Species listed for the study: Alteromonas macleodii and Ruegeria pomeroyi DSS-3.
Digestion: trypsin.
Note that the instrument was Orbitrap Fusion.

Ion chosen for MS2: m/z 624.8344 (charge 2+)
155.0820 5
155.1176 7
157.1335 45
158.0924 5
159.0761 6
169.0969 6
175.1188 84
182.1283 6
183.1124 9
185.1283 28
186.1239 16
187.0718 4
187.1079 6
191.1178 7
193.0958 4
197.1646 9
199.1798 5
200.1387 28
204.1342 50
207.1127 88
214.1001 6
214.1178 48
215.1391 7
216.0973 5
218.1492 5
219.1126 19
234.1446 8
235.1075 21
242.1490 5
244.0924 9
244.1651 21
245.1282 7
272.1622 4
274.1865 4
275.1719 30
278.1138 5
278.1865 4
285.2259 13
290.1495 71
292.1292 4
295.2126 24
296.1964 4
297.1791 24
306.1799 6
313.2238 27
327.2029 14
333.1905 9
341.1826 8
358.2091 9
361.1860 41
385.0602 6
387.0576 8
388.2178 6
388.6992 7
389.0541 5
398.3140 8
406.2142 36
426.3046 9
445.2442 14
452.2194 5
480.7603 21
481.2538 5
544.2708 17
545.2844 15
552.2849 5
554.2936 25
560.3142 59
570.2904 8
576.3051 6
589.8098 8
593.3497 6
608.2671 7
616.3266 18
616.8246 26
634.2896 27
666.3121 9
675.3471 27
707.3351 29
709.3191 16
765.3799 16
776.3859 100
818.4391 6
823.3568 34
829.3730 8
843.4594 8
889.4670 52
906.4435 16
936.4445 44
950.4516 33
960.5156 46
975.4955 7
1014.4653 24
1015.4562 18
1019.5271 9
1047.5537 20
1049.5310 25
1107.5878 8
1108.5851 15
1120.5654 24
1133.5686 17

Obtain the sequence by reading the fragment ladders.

In neutral form, the 2+ precursor at m/z 624.8344 has a mass of 1247.654 Da.

y series (read from the C-terminus; start 19.018, water plus a proton):
y2 204.1342: +185.1164 = a gap that may be G + K (this step gives no order)
y3 275.1719: +71.0377 = A
y4 406.2142: +131.0423 = M
y6 608.2671: +202.0529 = a gap that may be D + S (this step gives no order)
y7 709.3191: +101.0520 = T
y8 823.3568: +114.0377 = N
y9 936.4445: +113.0877 = L/I
y10 1049.5310: +113.0865 = L/I
y11 1120.5654: +71.0344 = A
What remains between the final y ion and the whole peptide (MH+)? 128.10 = K

b series, N-terminal residue first, counted from a proton (1.007):
b2 200.1387: +199.1314 = a gap that may be A + K (this step gives no order)
b3 313.2238: +113.0851 = L/I
b4 426.3046: +113.0808 = L/I
b? 843.4594: +417.1548 = a gap that this step does not resolve

These singly charged ions give only part of the sequence: KALLNT[202.0529]MA[185.1164]. Read L as L or I.

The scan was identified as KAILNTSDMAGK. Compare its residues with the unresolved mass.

Gap 202.0529 -> SD (202.059)
Gap 185.1164 -> GK (185.116)
Its calculated mass is 1247.654 Da, and the precursor gives 1247.654.

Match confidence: almost certain
Peaks accounted for:
- y2, 204.1342
- y3, 275.1719
- y4, 406.2142
- y6, 608.2671
- y7, 709.3191
- y8, 823.3568
- y9, 936.4445
- y10, 1049.5310
- y11, 1120.5654
- b2, 200.1387
- b3, 313.2238
- b4, 426.3046
- b8, 843.4594
- y2-H2O, 186.1239
- y2-NH3, 187.1079
- b2-H2O, 182.1283
- b2-NH3, 183.1124
- b3-H2O, 295.2126
- b3-NH3, 296.1964
- a3, 285.2259
- a4, 398.3140
- prec-NH3++, 616.3266
- prec-NH3++ isotope, 616.8246
Probable co-eluting peptide: AAFAITDKQER, 2+, precursor 625.33. Ions: y1 175.1188, b3 290.1495, b4 361.1860, y4 560.3142, y6 776.3859, b8 818.4391, y7 889.4670, y8 960.5156